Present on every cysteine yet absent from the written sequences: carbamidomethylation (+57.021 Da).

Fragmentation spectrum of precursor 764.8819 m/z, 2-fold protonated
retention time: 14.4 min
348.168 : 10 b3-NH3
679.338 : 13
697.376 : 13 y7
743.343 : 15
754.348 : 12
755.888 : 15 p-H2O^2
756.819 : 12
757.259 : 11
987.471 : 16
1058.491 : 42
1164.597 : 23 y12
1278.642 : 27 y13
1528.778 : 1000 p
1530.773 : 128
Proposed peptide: HINPANNAGLPDAPK
Estimated probability: 0.60
Precursor neutral mass: 1527.749 Da

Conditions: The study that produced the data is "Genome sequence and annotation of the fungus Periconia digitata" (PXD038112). Sample from Periconia digitata. The sample: strain: Y3 (CNCM I-4278); material: mycelium. The proteins underwent trypsin digestion. Source instrument: timsTOF Pro.